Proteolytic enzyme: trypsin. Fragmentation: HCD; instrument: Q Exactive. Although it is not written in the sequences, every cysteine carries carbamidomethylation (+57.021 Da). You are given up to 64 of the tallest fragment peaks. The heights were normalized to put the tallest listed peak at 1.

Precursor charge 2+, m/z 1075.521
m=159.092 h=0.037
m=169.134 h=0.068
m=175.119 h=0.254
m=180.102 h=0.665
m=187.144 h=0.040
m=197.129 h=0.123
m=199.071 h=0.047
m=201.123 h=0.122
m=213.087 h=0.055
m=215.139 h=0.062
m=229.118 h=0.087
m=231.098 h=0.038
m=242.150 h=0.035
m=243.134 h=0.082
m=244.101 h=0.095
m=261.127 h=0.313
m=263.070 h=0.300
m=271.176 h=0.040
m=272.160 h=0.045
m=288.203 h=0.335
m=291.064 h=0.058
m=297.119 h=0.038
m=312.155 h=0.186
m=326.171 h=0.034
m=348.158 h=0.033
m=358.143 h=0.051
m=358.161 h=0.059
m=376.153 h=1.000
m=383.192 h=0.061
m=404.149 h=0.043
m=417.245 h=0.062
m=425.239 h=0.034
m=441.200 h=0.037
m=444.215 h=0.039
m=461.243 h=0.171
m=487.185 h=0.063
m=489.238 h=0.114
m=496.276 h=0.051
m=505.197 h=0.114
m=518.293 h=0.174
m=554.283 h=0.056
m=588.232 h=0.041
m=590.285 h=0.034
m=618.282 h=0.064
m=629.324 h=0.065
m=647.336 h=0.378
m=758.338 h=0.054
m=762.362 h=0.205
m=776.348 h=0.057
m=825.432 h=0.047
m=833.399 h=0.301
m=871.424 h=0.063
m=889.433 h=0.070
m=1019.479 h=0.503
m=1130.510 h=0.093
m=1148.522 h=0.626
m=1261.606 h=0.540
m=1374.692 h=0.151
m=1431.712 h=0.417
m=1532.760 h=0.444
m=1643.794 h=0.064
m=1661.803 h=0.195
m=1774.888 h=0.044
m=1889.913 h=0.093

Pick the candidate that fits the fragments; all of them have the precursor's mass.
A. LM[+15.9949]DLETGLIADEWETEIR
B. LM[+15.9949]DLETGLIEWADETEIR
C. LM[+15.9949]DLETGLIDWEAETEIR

B
b and y ion matches: 20 for A, 22 for B and 19 for C.

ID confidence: almost certain, 99%
Annotation:
- imm(W), 159.09
- y1, 175.12
- b2-CH4SO, 197.13
- int(DL-CO), 201.12
- int(ET-H2O), 213.09
- int(LE-CO), 215.14
- int(DL), 229.12
- int(ET), 231.10
- int(LE), 243.13
- b2, 261.13
- int(M[+15.9949]D), 263.07
- y2-NH3, 271.18
- int(TGL), 272.16
- y2, 288.20
- b3-CH4SO, 312.16
- a3, 348.16
- b3-H2O, 358.14
- int(DLE), 358.16
- b3, 376.15
- y3, 417.25
- b4-CH4SO, 425.24
- a4, 461.24
- b4, 489.24
- int(M[+15.9949]DLE), 505.20
- y4, 518.29
- b5-CH4SO, 554.28
- a5, 590.29
- b5, 618.28
- y5-H2O, 629.32
- y5, 647.34
- b7-H2O, 758.34
- y6, 762.36
- b7, 776.35
- b8-CH4SO, 825.43
- y7, 833.40
- b8-H2O, 871.42
- b8, 889.43
- y8, 1019.48
- y9-H2O, 1130.51
- y9, 1148.52
- y10, 1261.61
- y11, 1374.69
- y12, 1431.71
- y13, 1532.76
- y14-H2O, 1643.79
- y14, 1661.80
- y15, 1774.89
- y16, 1889.91